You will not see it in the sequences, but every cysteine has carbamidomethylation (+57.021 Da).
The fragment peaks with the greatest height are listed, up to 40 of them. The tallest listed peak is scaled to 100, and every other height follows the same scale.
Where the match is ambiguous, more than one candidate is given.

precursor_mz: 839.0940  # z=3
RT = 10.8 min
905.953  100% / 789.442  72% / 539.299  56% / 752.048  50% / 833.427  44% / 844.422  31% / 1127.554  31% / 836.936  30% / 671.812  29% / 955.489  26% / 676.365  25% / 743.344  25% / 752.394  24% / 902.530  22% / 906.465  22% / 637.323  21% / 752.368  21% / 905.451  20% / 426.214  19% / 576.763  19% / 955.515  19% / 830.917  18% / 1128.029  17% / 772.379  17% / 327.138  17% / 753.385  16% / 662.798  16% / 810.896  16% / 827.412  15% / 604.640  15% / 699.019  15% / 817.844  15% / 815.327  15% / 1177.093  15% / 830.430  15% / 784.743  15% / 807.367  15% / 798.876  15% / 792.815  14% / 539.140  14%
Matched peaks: 426.214 -> y3 +NHR | 539.299 -> y4 +L | 676.365 -> y5 +H | 789.442 -> y6 +I | 902.530 -> y7 +L | 836.936 -> y15^2+ | 905.451 -> y16^2+ +H | 671.812 -> b12^2+ | 807.367 -> b15^2+ +AAE | 662.798 -> b12-H2O^2+ | 833.427 -> precursor-NH3^3+
Peptide call: YVGTWVHGQQEGAAELIHLNHR (confidence 0.90)
Mods: none | Molecular formula: C112H167N35O32 | Monoisotopic mass: 2514.2516 Da | Share of listed intensity explained: 35% | Protein: Radial spoke head 1 homolog (Rsph1, Q8VIG3) | Species: Mus musculus | Observed mass: 2514.260 Da | Stretches of unproven order: Y1-V6, G8-G12, A13-E15, N20-R22

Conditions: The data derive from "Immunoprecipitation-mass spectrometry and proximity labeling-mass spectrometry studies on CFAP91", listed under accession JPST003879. This sample is of Mus musculus origin. Proteins were subjected to digestion with trypsin.